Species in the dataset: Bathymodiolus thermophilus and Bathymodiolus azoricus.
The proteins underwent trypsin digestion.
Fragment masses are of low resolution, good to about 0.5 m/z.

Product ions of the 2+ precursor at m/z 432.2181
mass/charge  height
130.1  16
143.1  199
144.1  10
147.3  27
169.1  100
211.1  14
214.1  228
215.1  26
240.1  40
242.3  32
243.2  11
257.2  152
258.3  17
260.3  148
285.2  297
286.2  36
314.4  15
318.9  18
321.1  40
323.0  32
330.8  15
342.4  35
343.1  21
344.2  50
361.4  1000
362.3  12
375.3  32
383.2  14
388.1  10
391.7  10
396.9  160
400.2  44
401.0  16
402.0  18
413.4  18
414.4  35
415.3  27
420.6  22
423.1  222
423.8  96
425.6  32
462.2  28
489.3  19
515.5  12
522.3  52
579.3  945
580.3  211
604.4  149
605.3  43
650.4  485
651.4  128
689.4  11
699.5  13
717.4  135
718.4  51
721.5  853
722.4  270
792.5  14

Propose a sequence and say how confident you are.
1. AAAAGM[Oxidation]DIK	very high

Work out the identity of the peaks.
361.4: y7^2+, 579.3: y5, 721.5: y7, 650.4: y6, 285.2: b4, 722.4: y7 isotope, 214.1: b3, 423.1: precursor-18^2+, 580.3: y5 isotope, 143.1: b2, 396.9: y8^2+, 257.2: a4, 604.4: b7, 260.3: y2, 717.4: b8, 651.4: y6 isotope, 522.3: y4, 718.4: b8 isotope, 605.3: b7 isotope, 342.4: b5, 375.3: y3, 242.3: y2-18, 147.3: y1

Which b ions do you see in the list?
b2, b3, b4, b5, b7 and b8.

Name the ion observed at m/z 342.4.
Ion: b5. m/z: 342.4. Corresponds to the first 5 residues (AAAAG), charge 1+.